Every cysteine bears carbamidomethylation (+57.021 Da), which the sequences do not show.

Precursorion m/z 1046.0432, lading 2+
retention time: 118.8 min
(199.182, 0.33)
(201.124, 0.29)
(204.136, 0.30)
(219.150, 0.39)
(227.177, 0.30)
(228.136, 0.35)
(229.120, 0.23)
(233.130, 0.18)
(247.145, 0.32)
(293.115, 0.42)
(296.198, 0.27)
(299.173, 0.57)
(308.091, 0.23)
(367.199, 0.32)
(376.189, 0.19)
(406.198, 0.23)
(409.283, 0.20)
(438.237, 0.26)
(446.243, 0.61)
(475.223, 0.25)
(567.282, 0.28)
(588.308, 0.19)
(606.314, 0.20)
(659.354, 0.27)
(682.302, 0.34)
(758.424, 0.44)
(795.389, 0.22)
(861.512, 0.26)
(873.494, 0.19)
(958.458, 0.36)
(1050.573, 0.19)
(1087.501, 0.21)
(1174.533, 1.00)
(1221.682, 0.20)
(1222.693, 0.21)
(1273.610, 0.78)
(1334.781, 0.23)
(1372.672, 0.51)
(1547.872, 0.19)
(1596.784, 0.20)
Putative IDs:
  ILYESLVVSEYLDEAYGK - good
Mods: none; Elemental formula: C97H147N19O32; Calculated monoisotopic mass: 2090.0460 Da; Mass error: +12.4 ppm; Intensity explained: 53%; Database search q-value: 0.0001; Precursor neutral mass: 2090.072 Da; Order not shown by the fragments: Y3-S5, G17-K18
What each peak is: y2 at 204.136; y3 at 367.199; y4 at 438.237; y5 at 567.282; y6 at 682.302; y7 at 795.389; y8 at 958.458; y9 at 1087.501; y10 at 1174.533; y11 at 1273.610; y12 at 1372.672; b2 at 227.177; b5 at 606.314; b5-H2O at 588.308; a2 at 199.182; SL internal at 201.124; LD internal at 229.120; YE internal at 293.115; LYE internal at 406.198

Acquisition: The study covers Ixodes scapularis and Oryctolagus cuniculus. The study identifies proteins forming the inner core layer of Ixodes scapularis attachment cement, aiming to find targets whose disruption would prevent tick feeding. Cement was isolated by laser-capture microdissection from cryosections of rabbit skin biopsies at sites where adult female ticks had been attached for 6 h or 24 h, and proteins were identified by LC-MS/MS, with unfed tick mouthparts used for comparison. The sample: extract: urea protein extract, trypsin digest. Enzymatic digestion was performed using trypsin. Instrument used: Q Exactive HF.